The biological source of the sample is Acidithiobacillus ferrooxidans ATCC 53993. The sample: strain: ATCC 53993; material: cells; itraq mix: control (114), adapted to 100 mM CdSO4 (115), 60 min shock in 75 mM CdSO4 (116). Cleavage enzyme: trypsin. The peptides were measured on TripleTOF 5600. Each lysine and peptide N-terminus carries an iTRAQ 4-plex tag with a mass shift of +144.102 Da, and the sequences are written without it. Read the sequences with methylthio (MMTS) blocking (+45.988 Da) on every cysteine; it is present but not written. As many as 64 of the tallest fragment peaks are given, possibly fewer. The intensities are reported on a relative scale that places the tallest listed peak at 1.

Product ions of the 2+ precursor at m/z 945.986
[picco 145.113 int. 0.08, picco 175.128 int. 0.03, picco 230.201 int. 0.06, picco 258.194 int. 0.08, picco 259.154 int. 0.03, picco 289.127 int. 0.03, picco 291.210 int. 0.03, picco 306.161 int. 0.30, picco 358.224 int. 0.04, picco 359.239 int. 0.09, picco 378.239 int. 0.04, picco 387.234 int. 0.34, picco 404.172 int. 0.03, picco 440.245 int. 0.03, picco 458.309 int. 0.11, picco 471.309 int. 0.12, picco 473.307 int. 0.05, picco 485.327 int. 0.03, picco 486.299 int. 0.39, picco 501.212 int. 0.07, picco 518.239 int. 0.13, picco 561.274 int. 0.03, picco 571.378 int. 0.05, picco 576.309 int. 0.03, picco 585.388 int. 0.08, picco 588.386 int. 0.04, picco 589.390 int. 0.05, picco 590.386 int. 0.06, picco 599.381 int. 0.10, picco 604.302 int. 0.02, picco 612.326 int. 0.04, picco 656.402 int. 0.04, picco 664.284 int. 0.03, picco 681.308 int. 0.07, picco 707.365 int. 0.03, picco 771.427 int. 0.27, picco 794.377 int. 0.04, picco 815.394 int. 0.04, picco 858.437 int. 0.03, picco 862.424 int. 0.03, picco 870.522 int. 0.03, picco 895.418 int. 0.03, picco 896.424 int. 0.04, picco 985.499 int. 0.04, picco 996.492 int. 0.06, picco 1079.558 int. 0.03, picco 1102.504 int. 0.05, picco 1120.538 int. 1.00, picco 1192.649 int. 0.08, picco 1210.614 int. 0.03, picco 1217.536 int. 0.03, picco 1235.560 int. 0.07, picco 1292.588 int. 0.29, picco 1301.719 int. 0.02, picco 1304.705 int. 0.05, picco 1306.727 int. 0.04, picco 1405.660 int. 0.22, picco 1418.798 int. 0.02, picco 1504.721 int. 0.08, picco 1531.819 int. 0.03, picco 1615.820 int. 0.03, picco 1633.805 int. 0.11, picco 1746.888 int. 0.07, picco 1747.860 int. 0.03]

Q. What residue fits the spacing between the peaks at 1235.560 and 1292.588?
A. The interval measures 57.028 and matches glycine (G), residue mass 57.021.

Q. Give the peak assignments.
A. 306.161 [y2 +MR], 518.239 [y4 +PD], 681.308 [y5 +Y], 794.377 [y6 +L], 895.418 [y7 +T], 1120.538 [y9 +PQ], 1235.560 [y10 +D], 1292.588 [y11 +G], 1405.660 [y12 +I], 1504.721 [y13 +V], 1633.805 [y14 +E], 258.194 [b1 +L], 387.234 [b2 +E], 486.299 [b3 +V], 599.381 [b4 +I], 656.402 [b5 +G], 771.427 [b6 +D], 289.127 [y2-NH3], 501.212 [y4-NH3], 664.284 [y5-NH3], 1102.504 [y9-H2O], 1217.536 [y10-H2O], 1079.558 [b9-H2O], 1192.649 [b10-H2O], 230.201 [a1], 359.239 [a2], 458.309 [a3], 440.245 [internal PQTL]

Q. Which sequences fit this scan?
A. LEVIGDPQTLYPDMR
Estimated confidence: 0.99
Not ruled out: n/a